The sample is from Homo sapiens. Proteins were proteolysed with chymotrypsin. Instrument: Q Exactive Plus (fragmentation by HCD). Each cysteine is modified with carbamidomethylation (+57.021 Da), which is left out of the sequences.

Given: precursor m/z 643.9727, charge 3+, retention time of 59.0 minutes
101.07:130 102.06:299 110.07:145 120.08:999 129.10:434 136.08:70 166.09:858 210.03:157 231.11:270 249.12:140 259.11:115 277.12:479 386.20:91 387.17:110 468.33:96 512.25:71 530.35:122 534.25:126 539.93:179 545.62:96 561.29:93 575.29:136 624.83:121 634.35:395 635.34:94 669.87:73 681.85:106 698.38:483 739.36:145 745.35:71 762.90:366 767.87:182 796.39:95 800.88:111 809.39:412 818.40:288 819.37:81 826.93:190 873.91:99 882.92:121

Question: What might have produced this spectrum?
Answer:
  KAADFQLHTHVNDGTEF	99%

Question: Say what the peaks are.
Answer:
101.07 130 Imm-Q
102.06 299 Imm-E
110.07 145 Imm-H
120.08 999 Imm-F
129.10 434 unassigned
136.08 70 unassigned
166.09 858 y1
210.03 157 unassigned
231.11 270 unassigned
249.12 140 unassigned
259.11 115 unassigned
277.12 479 y2-H2O
386.20 91 b4
387.17 110 unassigned
468.33 96 unassigned
512.25 71 unassigned
530.35 122 unassigned
534.25 126 unassigned
539.93 179 unassigned
545.62 96 unassigned
561.29 93 unassigned
575.29 136 b10++
624.83 121 b11++
634.35 395 unassigned
635.34 94 unassigned
669.87 73 unassigned
681.85 106 b12++
698.38 483 unassigned
739.36 145 b13++
745.35 71 unassigned
762.90 366 unassigned
767.87 182 b14++
796.39 95 unassigned
800.88 111 unassigned
809.39 412 b15-H2O++
818.40 288 b15++
819.37 81 unassigned
826.93 190 unassigned
873.91 99 b16-H2O++
882.92 121 b16++

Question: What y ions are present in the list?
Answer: y1.